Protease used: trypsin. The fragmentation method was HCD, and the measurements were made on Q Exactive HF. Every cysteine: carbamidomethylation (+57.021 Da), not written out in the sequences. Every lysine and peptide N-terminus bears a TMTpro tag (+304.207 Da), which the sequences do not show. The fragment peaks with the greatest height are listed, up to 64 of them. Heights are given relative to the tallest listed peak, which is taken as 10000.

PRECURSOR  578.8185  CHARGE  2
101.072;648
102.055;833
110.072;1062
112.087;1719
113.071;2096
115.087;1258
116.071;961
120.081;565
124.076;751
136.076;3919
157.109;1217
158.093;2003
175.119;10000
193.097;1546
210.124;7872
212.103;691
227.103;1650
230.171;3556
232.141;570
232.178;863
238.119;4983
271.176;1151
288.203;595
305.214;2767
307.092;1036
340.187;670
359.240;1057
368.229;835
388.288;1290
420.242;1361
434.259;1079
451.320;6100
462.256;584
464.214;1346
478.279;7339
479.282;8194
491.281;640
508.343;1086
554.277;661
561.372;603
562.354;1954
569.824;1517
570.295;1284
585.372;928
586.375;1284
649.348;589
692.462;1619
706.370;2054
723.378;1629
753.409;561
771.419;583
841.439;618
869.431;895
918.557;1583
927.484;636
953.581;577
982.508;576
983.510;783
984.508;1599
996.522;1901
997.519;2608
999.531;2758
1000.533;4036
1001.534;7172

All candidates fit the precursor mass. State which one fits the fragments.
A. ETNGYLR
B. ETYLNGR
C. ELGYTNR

ETNGYLR, choice A.

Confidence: fairly high
Fragment matches: y1 175.119; y2 288.203; y6 723.378; b1 434.259; b3 649.348; b4 706.370; b5 869.431; b6 982.508; y1-H2O 157.109; y1-NH3 158.093; y2-NH3 271.176; a5 841.439; E immonium 102.055; R-NH3 immonium 112.087; Y immonium 136.076; intact tag 305.214